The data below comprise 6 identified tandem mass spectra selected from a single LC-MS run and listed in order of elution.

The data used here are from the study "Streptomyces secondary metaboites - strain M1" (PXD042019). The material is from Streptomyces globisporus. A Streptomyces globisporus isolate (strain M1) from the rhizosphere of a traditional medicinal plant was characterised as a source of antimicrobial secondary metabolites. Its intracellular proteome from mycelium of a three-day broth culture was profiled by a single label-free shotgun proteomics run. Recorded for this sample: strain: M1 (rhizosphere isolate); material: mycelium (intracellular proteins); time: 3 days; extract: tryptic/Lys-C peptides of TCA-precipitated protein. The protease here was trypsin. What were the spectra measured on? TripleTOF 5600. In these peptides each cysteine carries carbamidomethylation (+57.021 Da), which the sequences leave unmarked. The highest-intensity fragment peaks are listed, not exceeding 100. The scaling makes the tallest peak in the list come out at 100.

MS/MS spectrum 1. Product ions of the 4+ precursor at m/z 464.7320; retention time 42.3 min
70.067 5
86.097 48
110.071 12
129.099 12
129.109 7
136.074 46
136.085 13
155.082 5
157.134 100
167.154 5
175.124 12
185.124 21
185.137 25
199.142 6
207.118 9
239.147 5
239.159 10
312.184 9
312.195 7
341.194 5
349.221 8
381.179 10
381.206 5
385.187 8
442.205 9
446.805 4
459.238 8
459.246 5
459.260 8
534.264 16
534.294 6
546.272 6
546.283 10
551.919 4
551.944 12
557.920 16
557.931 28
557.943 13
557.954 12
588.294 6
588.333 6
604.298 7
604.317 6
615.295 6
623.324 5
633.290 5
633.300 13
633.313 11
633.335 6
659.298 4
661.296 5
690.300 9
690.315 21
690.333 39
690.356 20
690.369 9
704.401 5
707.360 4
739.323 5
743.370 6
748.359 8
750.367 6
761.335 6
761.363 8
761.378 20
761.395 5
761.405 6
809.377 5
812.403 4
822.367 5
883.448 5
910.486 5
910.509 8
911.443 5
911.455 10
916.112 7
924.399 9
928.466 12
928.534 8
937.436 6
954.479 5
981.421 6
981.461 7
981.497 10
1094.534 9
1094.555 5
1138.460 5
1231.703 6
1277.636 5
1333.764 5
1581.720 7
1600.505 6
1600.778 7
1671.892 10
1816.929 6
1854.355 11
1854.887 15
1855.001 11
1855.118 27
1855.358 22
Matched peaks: 312.184 y2, 459.246 y3, 546.283 y4, 633.313 y5, 690.333 y6, 761.363 y7, 981.461 y9, 750.367 y14^2+, 1600.778 y15, 534.264 y15^3+, 557.931 y16^3+, 615.295 y5-H2O, 743.370 y7-H2O, 157.134 a2, 928.466 prec^2+, 86.097 imm(L/I), 110.071 imm(H), 136.074 imm(Y)
Interpretation: ALATGEKGFGYAGSSFHR 99%
Molecular formula: C83H122N24O25

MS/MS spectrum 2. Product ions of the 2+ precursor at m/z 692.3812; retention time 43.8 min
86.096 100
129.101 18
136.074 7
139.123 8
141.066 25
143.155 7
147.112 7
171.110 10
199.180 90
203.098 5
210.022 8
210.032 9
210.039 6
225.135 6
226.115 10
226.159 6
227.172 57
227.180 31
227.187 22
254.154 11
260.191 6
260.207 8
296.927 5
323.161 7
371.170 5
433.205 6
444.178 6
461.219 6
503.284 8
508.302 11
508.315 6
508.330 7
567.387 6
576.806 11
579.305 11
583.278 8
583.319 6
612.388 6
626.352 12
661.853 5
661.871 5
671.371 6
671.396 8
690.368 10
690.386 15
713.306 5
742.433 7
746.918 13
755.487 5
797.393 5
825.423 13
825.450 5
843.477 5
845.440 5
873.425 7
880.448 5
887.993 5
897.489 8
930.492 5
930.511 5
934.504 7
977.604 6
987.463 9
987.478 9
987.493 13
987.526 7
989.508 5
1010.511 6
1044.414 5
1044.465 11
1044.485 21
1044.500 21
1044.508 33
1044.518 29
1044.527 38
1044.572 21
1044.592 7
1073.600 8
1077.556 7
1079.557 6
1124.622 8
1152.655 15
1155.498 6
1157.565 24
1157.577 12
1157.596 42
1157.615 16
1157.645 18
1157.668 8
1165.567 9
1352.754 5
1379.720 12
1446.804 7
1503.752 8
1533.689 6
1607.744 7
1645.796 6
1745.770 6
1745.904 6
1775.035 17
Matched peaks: 147.112 y1, 508.315 y4, 671.371 y5, 930.492 y8, 987.493 y9, 1044.518 y10, 1157.596 y11, 579.305 y11^2+, 227.172 b2, 129.101 y1-H2O, 199.180 a2, 86.096 imm(L/I), 136.074 imm(Y)
Interpretation: ILIGGGMAYTFLK 90%
Molecular formula: C66H106N14O16S
Organism: Streptomyces globisporus

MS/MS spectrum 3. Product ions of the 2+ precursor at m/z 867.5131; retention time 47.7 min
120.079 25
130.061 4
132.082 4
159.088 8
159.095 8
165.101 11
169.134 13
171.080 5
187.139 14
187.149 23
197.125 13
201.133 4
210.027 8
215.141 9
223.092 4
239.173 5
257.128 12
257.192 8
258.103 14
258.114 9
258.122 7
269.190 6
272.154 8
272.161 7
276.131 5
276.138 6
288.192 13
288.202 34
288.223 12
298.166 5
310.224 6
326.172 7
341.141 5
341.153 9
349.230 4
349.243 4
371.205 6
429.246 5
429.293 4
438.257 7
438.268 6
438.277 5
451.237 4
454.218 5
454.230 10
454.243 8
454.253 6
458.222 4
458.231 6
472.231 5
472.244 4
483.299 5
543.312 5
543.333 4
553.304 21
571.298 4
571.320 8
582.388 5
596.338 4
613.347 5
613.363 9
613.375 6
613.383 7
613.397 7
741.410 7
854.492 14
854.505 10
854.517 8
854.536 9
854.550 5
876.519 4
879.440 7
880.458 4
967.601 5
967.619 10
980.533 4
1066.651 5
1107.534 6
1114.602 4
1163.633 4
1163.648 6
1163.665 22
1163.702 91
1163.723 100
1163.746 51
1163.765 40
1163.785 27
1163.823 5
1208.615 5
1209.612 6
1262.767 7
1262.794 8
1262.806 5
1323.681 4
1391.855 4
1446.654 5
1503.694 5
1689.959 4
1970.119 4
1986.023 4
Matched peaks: 288.202 y2, 613.363 y5, 854.505 y8, 967.601 y9, 1066.651 y10, 1163.723 y11, 1262.794 y12, 215.141 b2, 272.161 b3, 472.244 b5, 571.298 b6, 596.338 y5-NH3, 197.125 b2-H2O, 454.230 b5-H2O, 553.304 b6-H2O, 543.312 a6, 326.172 int EVP
Interpretation: TIGAEVPVLGAIPIDLR 99%
Molecular formula: C79H136N20O23
Organism: Streptomyces globisporus

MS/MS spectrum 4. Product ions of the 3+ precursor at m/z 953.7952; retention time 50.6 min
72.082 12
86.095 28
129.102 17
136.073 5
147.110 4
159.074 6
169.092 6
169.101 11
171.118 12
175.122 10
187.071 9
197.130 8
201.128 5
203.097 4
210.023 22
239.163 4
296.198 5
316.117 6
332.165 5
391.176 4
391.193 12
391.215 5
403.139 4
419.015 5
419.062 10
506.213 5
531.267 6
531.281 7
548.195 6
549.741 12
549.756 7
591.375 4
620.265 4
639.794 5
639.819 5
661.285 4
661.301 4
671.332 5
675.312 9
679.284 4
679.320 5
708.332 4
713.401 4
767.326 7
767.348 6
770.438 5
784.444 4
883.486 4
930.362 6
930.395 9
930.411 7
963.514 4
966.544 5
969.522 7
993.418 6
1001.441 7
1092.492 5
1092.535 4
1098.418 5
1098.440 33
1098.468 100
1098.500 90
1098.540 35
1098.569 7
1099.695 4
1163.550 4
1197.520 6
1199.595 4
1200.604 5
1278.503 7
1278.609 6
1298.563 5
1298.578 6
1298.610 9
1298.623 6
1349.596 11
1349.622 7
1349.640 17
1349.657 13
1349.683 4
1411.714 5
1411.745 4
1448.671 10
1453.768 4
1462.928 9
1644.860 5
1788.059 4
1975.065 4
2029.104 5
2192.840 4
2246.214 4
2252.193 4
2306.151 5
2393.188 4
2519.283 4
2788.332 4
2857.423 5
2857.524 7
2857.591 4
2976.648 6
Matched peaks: 175.122 y1, 391.193 y3, 506.213 y4, 620.265 y5, 767.326 y6, 930.395 y7, 1001.441 y8, 1098.500 y9, 549.741 y9^2+, 1298.610 y11, 187.071 b2, 316.117 b3, 403.139 b4, 679.284 b6, 1092.535 b10, 1163.550 b11, 1278.609 b12, 639.794 b12^2+, 1349.622 b13, 675.312 b13^2+, 1448.671 b14, 548.195 b5-H2O, 661.285 b6-H2O, 159.074 a2, 72.082 imm(V), 86.095 imm(L/I), 136.073 imm(Y)
Interpretation: DAESYLGEKVADAVITVPAYFNDSER 99%
Molecular formula: C126H191N31O45
Organism: Streptomyces globisporus

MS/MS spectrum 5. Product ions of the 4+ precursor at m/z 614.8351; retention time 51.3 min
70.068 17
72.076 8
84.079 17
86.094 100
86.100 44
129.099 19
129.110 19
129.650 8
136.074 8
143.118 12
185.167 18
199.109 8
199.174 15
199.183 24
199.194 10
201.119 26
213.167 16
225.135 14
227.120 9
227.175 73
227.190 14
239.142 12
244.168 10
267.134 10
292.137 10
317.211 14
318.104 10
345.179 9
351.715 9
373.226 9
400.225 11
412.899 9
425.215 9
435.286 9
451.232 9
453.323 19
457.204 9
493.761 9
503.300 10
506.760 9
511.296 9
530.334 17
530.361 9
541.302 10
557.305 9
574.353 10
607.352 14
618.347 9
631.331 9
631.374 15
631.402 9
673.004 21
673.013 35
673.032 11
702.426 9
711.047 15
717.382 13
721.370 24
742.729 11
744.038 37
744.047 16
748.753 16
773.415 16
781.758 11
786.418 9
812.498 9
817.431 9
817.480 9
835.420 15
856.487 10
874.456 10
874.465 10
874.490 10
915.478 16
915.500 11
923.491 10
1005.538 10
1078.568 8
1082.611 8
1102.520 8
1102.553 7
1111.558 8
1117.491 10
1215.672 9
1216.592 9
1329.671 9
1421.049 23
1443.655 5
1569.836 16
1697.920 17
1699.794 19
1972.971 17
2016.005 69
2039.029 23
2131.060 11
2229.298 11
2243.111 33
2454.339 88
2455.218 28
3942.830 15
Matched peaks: 574.353 y5, 631.374 y6, 702.426 y7, 351.715 y7^2+, 874.465 y9, 1102.553 y11, 1216.592 y13, 1329.671 y14, 673.013 y20^3+, 2131.060 y21, 744.047 y22^3+, 781.758 y23^3+, 227.175 b2, 400.225 y8-H2O^2+, 721.370 y15-NH3^2+, 717.382 b14-H2O^2+, 199.183 a2, 70.068 imm(P), 84.079 imm(K-NH3), 86.094 imm(L/I)
Interpretation: LLVNPTGRFEIGGPMGDAGLTGRK 90%
Molecular formula: C107H178N32O32S
Organism: Streptomyces globisporus

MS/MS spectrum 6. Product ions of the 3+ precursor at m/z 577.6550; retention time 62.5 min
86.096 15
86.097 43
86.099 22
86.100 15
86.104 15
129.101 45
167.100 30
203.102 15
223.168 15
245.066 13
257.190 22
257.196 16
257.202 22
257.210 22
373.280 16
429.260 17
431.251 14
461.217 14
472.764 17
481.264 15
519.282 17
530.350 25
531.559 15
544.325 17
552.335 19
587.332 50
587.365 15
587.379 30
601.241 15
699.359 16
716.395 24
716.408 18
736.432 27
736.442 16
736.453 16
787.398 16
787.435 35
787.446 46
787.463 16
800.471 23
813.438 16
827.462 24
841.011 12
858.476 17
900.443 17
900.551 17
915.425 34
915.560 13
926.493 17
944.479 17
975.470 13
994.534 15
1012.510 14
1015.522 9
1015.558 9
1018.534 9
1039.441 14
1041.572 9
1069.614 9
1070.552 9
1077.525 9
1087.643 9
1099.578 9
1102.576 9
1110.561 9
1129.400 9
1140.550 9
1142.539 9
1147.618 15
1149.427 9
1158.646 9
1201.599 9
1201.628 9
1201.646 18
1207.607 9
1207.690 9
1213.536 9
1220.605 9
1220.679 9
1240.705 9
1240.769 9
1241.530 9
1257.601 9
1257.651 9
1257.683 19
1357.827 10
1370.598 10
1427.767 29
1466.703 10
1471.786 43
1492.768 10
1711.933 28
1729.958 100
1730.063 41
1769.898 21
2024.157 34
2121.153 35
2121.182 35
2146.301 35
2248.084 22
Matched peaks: 530.350 y5, 587.365 y6, 716.408 y7, 787.446 y8, 1257.683 y12, 1471.786 y14, 800.471 y15^2+, 472.764 b8^2+, 1015.558 b9, 1201.599 b11, 926.493 b8-H2O, 86.096 imm(L/I)
Interpretation: MKTIDELLAEGVAGKR 90%
Molecular formula: C74H131N21O24S
Organism: Streptomyces globisporus